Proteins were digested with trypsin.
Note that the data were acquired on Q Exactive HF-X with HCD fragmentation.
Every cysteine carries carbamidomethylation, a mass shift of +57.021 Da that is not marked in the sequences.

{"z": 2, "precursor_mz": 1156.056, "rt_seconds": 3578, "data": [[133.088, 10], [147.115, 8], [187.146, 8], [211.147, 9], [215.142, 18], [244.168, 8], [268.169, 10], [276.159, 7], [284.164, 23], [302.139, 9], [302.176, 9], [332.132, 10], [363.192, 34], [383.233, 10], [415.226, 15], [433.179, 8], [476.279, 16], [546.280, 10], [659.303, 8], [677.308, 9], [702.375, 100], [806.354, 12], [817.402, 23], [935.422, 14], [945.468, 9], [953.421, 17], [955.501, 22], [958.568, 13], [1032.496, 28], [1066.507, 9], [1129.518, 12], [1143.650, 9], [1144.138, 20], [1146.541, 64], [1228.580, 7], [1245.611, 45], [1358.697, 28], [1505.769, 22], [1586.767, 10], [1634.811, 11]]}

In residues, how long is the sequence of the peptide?
20 amino acid residues.

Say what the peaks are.
147.12,y1
276.16,y2
363.19,y3
476.28,y4
702.38,y6
817.40,y7
945.47,y8
1032.50,y9
1146.54,y10
1245.61,y11
1358.70,y12
1505.77,y13
1634.81,y14
215.14,b2
415.23,b4
677.31,b6
806.35,b7
953.42,b8
1066.51,b9
1129.52,y10-17
1228.58,y11-17
268.17,b3-18
659.30,b6-18
187.15,a2
302.14,int. TAE
332.13,int. AEM
433.18,int. TAEM

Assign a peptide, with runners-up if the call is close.
LTAEMMEFLVNSQDPELSEK (90%)

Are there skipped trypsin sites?
No missed cleavages.